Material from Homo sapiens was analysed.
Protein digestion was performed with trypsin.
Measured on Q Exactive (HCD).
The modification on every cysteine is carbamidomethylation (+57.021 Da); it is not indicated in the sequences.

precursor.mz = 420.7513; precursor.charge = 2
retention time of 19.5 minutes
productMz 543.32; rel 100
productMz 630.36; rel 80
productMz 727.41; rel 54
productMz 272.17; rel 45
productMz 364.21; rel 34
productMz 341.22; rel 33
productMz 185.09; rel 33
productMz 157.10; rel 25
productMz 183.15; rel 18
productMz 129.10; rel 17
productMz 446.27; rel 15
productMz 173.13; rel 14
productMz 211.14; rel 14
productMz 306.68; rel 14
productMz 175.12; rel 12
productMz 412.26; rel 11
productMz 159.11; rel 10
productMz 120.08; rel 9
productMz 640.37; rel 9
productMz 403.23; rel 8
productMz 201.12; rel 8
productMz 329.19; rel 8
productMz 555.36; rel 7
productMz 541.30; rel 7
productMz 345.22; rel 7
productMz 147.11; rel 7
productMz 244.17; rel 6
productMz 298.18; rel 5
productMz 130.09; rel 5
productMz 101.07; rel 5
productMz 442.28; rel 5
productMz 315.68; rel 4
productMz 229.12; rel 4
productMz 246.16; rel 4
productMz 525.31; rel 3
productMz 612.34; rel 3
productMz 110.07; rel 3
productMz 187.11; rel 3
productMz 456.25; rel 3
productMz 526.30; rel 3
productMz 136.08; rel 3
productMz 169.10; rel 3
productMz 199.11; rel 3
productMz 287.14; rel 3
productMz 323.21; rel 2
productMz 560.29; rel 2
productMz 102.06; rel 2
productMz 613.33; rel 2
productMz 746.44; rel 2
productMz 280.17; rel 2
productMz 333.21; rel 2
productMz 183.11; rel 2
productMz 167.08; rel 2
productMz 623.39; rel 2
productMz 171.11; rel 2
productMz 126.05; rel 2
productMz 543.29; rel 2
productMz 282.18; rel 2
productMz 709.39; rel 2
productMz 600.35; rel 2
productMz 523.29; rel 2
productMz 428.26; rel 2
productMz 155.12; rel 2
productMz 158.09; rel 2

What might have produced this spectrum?
1. LPSPTVAR (secure, 99%)

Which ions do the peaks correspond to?
543.32 is y5, 630.36 is y6, 727.41 is y7, 272.17 is y5²⁺, 364.21 is y7²⁺, 185.09 is int PS, 157.10 is int PS-CO, 183.15 is a2, 446.27 is y4, 173.13 is int TV-CO, 211.14 is b2, 306.68 is y6-H2O²⁺, 175.12 is y1, 201.12 is int TV, 345.22 is y3, 298.18 is b3, 315.68 is y6²⁺, 246.16 is y2, 525.31 is y5-H2O, 612.34 is y6-H2O, 526.30 is y5-NH3, 199.11 is int PT, 613.33 is y6-NH3, 280.17 is b3-H2O, 183.11 is int TV-H2O, 167.08 is int PS-H2O, 171.11 is int VA, 709.39 is y7-H2O, 428.26 is y4-H2O, 158.09 is y1-NH3

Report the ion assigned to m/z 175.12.
You are looking at y1 at m/z 175.12, which corresponds to the last residue (R), charge 1+.